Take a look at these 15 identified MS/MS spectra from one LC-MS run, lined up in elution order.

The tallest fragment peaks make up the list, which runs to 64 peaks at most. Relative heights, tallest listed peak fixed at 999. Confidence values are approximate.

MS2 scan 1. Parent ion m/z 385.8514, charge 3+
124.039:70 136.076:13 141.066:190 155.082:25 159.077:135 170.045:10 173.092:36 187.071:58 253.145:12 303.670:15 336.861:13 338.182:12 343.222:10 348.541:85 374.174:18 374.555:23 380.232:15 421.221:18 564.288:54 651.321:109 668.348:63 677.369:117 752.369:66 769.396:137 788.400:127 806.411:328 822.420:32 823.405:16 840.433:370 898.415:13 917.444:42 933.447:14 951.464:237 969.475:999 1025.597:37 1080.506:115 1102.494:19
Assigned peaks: 338.182 y2 | 668.348 y5 | 769.396 y6 | 840.433 y7 | 969.475 y8 | 187.071 b2 | 564.288 y4-NH3 | 651.321 y5-NH3 | 752.369 y6-NH3 | 822.420 y7-H2O | 823.405 y7-NH3 | 951.464 y8-H2O | 1080.506 y9-H2O | 159.077 a2 | 155.082 int AT-H2O | 173.092 int AT | 136.076 imm Y
Peptide: GEEATSSRRY
Assignment confidence: secure, 99%
Modified residues: none
Formula: C46H74N16O19
Calculated monoisotopic mass: 1154.5316 Da
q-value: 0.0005

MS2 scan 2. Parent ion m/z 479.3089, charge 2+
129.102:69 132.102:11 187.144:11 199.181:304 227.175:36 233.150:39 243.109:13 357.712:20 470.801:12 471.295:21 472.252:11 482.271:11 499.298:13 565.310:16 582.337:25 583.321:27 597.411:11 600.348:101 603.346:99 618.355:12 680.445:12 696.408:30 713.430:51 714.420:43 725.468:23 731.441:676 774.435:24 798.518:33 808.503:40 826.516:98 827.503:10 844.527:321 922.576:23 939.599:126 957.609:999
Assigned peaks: 132.102 y1 | 233.150 y2 | 603.346 y5 | 731.441 y6 | 844.527 y7 | 227.175 b2 | 597.411 b5 | 725.468 b6 | 826.516 b7 | 713.430 y6-H2O | 714.420 y6-NH3 | 357.712 y6-NH3++ | 827.503 y7-NH3 | 808.503 b7-H2O | 199.181 a2 | 798.518 a7 | 957.609 prec | 243.109 int NQ | 472.252 int KNQT | 499.298 int KKNQ
Peptide: LIKKNQTL
Assignment confidence: probable, 90%
Next best: LIKDRVTI (outside chance, 5%)
Modified residues: none
Formula: C43H80N12O12
Calculated monoisotopic mass: 956.6019 Da
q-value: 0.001

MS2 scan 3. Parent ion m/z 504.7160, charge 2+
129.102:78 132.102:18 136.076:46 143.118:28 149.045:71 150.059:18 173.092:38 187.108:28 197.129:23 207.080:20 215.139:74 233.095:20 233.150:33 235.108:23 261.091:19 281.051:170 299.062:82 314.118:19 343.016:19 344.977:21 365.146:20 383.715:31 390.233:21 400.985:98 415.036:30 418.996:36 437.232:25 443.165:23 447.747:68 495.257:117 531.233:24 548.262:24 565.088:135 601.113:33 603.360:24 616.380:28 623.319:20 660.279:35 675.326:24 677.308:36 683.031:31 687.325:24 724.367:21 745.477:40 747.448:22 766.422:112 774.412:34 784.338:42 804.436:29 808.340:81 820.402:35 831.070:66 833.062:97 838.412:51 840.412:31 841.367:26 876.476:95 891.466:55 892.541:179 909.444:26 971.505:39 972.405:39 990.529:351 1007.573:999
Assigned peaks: 150.059 y1 | 207.080 y2 | 548.262 y5 | 677.308 y6 | 808.340 y7 | 531.233 y5-NH3 | 660.279 y6-NH3 | 314.118 b3-H2O | 443.165 b4-H2O | 784.338 b7-H2O | 841.367 b8-H2O | 173.092 a2
Peptide: EAMERANGM
Assignment confidence: probable, 90%
Modified residues: none
Formula: C38H65N13O15S2
Calculated monoisotopic mass: 1007.4165 Da
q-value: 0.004

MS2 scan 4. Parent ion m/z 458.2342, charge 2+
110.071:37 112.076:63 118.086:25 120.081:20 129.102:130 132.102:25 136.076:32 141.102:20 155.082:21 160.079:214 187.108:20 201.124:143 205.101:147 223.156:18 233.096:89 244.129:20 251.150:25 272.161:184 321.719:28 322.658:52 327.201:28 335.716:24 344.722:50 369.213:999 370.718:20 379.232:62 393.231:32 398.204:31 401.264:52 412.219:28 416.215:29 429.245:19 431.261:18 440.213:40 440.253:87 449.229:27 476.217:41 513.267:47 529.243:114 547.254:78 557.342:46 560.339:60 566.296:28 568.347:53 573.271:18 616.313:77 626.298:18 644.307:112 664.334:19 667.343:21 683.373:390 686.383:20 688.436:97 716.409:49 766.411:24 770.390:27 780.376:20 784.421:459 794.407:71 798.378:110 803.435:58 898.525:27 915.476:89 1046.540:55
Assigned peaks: 118.086 y1 | 272.161 y3 | 369.213 y4 | 440.253 y5 | 568.347 y6 | 683.373 y7 | 784.421 y8 | 233.096 b2 | 476.217 b4 | 547.254 b5 | 644.307 b6 | 322.658 b6++ | 798.378 b8 | 766.411 y8-H2O | 529.243 b5-H2O | 626.298 b6-H2O | 780.376 b8-H2O | 205.101 a2 | 616.313 a6 | 770.390 a8 | 449.229 prec-H2O++ | 155.082 int PG | 244.129 int DK | 412.219 int DKAP | 416.215 int TDKA
Peptide: MTDKAPPGV
Assignment confidence: secure, 99%
Modified residues: none
Formula: C39H66N10O13S
Calculated monoisotopic mass: 914.4532 Da
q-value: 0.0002

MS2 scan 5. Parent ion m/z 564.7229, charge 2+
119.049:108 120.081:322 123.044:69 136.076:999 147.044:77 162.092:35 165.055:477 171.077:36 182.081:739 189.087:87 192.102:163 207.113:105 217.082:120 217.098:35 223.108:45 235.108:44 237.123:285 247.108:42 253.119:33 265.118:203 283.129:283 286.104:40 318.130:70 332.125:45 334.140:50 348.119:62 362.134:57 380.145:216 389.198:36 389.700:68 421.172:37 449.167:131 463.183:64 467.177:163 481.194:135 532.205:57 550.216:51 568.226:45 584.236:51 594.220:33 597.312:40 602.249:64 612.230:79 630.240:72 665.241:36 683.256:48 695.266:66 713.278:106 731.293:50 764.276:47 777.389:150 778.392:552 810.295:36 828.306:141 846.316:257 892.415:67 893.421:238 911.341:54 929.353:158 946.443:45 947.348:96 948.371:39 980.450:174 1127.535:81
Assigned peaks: 182.081 y1 | 283.129 y2 | 265.118 b2 | 380.145 b3 | 467.177 b4 | 630.240 b5 | 731.293 b6 | 846.316 b7 | 481.194 y4-H2O | 247.108 b2-H2O | 362.134 b3-H2O | 449.167 b4-H2O | 612.230 b5-H2O | 713.278 b6-H2O | 828.306 b7-H2O | 929.353 b8-H2O | 237.123 a2 | 602.249 a5 | 189.087 int TD-CO | 217.082 int TD | 318.130 int TDT | 136.076 imm Y
Peptide: YTDSYTDTY
Assignment confidence: secure, 99%
Modified residues: none
Formula: C50H65N9O21
Calculated monoisotopic mass: 1127.4295 Da
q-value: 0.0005

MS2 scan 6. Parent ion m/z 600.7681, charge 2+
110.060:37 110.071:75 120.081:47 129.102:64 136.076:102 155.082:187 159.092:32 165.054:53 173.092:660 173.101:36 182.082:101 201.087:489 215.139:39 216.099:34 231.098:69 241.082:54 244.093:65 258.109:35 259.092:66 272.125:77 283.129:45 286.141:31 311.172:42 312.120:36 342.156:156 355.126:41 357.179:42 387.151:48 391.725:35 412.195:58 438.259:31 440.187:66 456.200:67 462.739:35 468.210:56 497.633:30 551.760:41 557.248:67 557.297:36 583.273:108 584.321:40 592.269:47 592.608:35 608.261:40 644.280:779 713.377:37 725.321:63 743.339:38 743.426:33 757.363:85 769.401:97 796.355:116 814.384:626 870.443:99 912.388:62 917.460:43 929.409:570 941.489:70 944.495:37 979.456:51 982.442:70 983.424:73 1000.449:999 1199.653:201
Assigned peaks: 342.156 y2 | 456.200 y3 | 757.363 y6 | 814.384 y7 | 929.409 y8 | 1000.449 y9 | 201.087 b2 | 272.125 b3 | 387.151 b4 | 912.388 y8-NH3 | 982.442 y9-H2O | 983.424 y9-NH3 | 173.092 a2 | 216.099 int TN | 244.093 int ADG | 286.141 int DGL | 357.179 int ADGL | 440.187 int STNH | 110.071 imm H | 159.092 imm W
Peptide: AEADGLSTNHW
Assignment confidence: secure, 99%
Modified residues: none
Formula: C51H73N15O19
Calculated monoisotopic mass: 1199.5207 Da
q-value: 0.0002

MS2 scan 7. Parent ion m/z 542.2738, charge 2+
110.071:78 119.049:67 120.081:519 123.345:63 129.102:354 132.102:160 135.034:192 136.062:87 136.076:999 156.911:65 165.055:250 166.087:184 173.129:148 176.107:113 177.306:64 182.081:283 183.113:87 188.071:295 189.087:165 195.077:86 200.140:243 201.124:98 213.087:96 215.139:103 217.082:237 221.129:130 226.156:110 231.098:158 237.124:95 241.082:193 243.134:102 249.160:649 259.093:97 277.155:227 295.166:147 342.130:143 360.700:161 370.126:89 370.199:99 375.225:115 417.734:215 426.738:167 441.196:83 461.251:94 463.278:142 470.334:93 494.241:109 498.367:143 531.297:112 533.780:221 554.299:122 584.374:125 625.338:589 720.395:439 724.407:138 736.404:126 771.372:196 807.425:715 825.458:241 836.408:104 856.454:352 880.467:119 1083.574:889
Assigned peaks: 132.102 y1 | 295.166 y2 | 554.299 y4 | 625.338 y5 | 724.407 y6 | 825.458 y7 | 259.093 b2 | 277.155 y2-H2O | 241.082 b2-H2O | 342.130 b3-H2O | 441.196 b4-H2O | 771.372 b7-H2O | 231.098 a2 | 494.241 int AKMY | 136.076 imm Y
Peptide: EETVAKMYI
Assignment confidence: secure, 99%
Modified residues: none
Formula: C48H78N10O16S
Calculated monoisotopic mass: 1082.5318 Da
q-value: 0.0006

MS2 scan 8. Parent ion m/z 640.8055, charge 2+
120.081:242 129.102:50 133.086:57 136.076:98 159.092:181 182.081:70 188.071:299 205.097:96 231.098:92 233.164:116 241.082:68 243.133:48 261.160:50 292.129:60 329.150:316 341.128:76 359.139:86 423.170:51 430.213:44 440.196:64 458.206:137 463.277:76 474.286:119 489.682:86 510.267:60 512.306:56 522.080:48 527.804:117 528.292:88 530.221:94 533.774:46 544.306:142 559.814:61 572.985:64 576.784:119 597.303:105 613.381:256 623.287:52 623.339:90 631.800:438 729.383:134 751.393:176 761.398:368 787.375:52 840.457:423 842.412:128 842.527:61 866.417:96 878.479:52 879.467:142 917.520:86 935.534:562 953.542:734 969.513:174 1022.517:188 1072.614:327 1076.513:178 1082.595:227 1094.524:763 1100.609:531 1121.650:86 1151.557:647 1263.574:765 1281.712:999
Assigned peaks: 205.097 y1 | 292.129 y2 | 751.393 y6 | 866.417 y7 | 1022.517 y8 | 1151.557 y9 | 530.221 b4 | 842.412 b7 | 1076.513 b9 | 241.082 b2-H2O | 231.098 a2 | 631.800 prec-H2O++ | 120.081 imm F | 159.092 imm W
Peptide: EERDGVRFSW
Assignment confidence: secure, 99%
Modified residues: none
Formula: C56H81N17O18
Calculated monoisotopic mass: 1279.5945 Da
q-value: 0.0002

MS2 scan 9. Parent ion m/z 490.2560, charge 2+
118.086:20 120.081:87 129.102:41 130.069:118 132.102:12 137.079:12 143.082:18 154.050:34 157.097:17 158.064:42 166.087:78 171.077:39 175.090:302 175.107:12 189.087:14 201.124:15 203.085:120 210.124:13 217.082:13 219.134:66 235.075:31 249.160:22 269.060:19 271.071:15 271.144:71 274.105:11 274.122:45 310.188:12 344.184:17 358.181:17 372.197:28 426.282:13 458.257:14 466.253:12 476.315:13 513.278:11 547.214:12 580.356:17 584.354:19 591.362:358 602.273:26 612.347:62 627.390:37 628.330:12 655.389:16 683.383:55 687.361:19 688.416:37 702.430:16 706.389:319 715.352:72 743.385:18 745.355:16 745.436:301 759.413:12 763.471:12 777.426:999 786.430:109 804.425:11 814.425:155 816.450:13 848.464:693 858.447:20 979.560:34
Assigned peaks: 166.087 y1 | 591.362 y5 | 706.389 y6 | 777.426 y7 | 848.464 y8 | 203.085 b2 | 274.122 b3 | 602.273 b6 | 715.352 b7 | 358.181 b7++ | 814.425 b8 | 759.413 y7-H2O | 175.090 a2 | 687.361 a7 | 786.430 a8 | 143.082 int AA | 426.282 int GRLV | 120.081 imm F
Peptide: MAADGRLVF
Assignment confidence: secure, 99%
Modified residues: none
Formula: C43H70N12O12S
Calculated monoisotopic mass: 978.4957 Da
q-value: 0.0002

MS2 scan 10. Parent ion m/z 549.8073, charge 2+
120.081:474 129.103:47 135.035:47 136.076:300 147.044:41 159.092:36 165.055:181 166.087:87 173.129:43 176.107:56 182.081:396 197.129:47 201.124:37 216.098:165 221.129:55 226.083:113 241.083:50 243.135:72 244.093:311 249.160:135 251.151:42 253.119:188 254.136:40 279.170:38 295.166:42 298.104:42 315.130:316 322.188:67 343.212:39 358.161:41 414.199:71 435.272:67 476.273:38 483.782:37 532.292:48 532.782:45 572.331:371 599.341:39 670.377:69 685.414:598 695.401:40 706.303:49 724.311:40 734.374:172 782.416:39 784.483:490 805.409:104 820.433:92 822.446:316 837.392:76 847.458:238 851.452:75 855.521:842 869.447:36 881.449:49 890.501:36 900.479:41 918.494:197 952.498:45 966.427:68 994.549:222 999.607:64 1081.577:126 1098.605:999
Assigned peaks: 166.087 y1 | 322.188 y2 | 435.272 y3 | 572.331 y4 | 685.414 y5 | 343.212 y5++ | 784.483 y6 | 855.521 y7 | 244.093 b2 | 315.130 b3 | 414.199 b4 | 483.782 y8-H2O++ | 226.083 b2-H2O | 298.104 b3-NH3 | 216.098 a2 | 1098.605 prec | 251.151 int LH | 120.081 imm F
Peptide: NEAVLHLRF
Assignment confidence: secure, 99%
Modified residues: none
Formula: C50H79N15O13
Calculated monoisotopic mass: 1097.5982 Da
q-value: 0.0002
Likely co-fragmented peptide: FTDKELLAY, 2+, precursor 550.29. Ions: 182.081 y1 | 253.119 y2 | 734.374 b6 | 847.458 b7 | 851.452 y7 | 918.494 b8 | 952.498 y8

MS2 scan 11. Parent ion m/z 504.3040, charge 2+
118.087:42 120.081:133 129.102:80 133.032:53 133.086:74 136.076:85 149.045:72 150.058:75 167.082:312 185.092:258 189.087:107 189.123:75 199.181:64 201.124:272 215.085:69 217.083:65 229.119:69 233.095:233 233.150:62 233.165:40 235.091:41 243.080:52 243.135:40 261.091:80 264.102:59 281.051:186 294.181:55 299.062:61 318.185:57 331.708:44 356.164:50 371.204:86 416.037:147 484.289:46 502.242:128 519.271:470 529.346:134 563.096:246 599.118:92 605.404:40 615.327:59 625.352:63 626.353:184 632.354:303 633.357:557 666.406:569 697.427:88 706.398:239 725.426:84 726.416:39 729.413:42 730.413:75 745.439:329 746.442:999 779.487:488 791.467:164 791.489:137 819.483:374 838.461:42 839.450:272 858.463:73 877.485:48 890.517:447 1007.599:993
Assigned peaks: 118.087 y1 | 189.123 y2 | 529.346 y5 | 666.406 y6 | 779.487 y7 | 229.119 b2 | 318.185 b5++ | 706.398 b6 | 819.483 b7 | 890.517 b8 | 201.124 a2 | 791.489 a7 | 1007.599 prec
Peptide: DLLHRALAV
Assignment confidence: secure, 99%
Modified residues: none
Formula: C45H78N14O12
Calculated monoisotopic mass: 1006.5924 Da
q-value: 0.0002

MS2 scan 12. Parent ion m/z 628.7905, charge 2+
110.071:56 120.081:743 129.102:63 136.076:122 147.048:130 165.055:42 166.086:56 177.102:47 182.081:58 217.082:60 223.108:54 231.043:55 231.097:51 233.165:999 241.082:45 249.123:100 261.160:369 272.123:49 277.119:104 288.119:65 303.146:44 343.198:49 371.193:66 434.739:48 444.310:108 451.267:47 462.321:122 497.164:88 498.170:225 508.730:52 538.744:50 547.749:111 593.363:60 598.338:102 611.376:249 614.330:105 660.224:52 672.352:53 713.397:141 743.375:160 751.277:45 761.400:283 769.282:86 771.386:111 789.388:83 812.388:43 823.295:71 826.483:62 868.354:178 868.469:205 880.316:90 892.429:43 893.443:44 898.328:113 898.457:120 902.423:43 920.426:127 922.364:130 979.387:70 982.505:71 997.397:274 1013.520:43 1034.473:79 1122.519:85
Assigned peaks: 166.086 y1 | 223.108 y2 | 789.388 b6 | 920.426 b7 | 1034.473 b8 | 241.082 b2-H2O | 771.386 b6-H2O | 902.423 b7-H2O | 508.730 b8-H2O++ | 231.097 a2 | 892.429 a7 | 120.081 imm F
Peptide: EEFRQVMNGF
Assignment confidence: probable, 90%
Modified residues: none
Formula: C55H81N15O17S
Calculated monoisotopic mass: 1255.5656 Da
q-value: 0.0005

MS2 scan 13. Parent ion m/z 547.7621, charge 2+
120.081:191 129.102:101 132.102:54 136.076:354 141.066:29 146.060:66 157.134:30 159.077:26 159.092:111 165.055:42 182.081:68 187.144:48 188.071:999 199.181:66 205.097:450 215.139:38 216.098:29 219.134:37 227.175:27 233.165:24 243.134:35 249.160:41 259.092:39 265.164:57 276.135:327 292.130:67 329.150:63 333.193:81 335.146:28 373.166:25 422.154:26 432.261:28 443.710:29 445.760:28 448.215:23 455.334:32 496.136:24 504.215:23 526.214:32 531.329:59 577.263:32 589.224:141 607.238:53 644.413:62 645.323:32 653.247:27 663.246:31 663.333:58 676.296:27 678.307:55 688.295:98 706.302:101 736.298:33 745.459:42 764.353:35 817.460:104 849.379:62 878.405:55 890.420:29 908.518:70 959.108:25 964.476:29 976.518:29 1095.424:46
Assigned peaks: 205.097 y1 | 276.135 y2 | 259.092 b2 | 422.154 b3 | 607.238 b5 | 706.302 b6 | 890.420 b8 | 589.224 b5-H2O | 688.295 b6-H2O | 678.307 a6 | 136.076 imm Y | 159.092 imm W
Peptide: EEYQGVIAW
Assignment confidence: secure, 99%
Modified residues: none
Formula: C51H71N11O16
Calculated monoisotopic mass: 1093.5080 Da
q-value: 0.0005
Likely co-fragmented peptide: GEYTLVVKW, 2+, precursor 547.80. Ions: 333.193 y2 | 432.261 y3 | 531.329 y4 | 644.413 y5 | 663.333 b6 | 745.459 y6 | 908.518 y7

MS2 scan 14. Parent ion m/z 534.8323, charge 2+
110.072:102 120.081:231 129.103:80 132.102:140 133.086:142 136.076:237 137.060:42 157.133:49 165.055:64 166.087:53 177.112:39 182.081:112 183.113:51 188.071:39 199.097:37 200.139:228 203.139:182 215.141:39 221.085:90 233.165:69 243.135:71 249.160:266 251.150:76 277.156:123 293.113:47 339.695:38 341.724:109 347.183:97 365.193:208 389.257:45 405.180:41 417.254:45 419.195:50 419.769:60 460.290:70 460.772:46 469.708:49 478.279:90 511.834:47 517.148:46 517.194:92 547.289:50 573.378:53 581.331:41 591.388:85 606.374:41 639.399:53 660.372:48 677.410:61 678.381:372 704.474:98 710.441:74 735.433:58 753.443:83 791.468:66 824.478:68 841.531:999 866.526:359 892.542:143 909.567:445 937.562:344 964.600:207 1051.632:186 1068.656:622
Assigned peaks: 132.102 y1 | 203.139 y2 | 591.388 y5 | 704.474 y6 | 841.531 y7 | 365.193 b3 | 478.279 b4 | 606.374 b5 | 753.443 b6 | 866.526 b7 | 937.562 b8 | 347.183 b3-H2O | 735.433 b6-H2O | 460.772 b8-NH3++ | 200.139 a2 | 909.567 a8 | 1068.656 prec | 251.150 int LH | 389.257 int LKF | 460.290 int KFLA | 110.072 imm H | 120.081 imm F
Peptide: NLHLKFLAL
Assignment confidence: secure, 99%
Modified residues: none
Formula: C52H85N13O11
Calculated monoisotopic mass: 1067.6492 Da
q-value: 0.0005

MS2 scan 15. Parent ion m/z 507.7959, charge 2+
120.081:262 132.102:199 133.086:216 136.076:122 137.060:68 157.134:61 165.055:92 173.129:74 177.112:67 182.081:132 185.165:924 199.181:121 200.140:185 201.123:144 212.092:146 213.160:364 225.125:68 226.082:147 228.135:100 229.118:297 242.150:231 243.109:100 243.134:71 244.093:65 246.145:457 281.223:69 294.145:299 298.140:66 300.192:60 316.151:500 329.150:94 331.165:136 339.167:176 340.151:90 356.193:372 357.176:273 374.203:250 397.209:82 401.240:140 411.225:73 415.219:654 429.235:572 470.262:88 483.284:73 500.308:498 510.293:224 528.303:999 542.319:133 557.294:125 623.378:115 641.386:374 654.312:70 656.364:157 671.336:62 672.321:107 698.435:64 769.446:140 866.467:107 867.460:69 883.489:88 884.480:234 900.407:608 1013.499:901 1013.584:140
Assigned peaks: 132.102 y1 | 246.145 y2 | 374.203 y3 | 213.160 b2 | 300.192 b3 | 415.219 b4 | 528.303 b5 | 641.386 b6 | 769.446 b7 | 883.489 b8 | 228.135 y2-H2O | 229.118 y2-NH3 | 356.193 y3-H2O | 357.176 y3-NH3 | 470.262 y4-NH3 | 397.209 b4-H2O | 510.293 b5-H2O | 623.378 b6-H2O | 866.467 b8-NH3 | 185.165 a2 | 500.308 a5 | 173.129 int LS-CO | 201.123 int LS | 242.150 int IQ | 243.109 int QN | 298.140 int LSD-H2O | 316.151 int LSD | 429.235 int LSDI
Peptide: VLSDIIQNL
Assignment confidence: secure, 99%
Modified residues: none
Formula: C45H79N11O15
Calculated monoisotopic mass: 1013.5757 Da
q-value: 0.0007

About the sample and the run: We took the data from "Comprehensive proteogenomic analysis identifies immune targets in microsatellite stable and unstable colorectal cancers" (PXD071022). The origin of the sample is Homo sapiens. Digestion enzyme: none used. Mass spectrometer used: Orbitrap Ascend.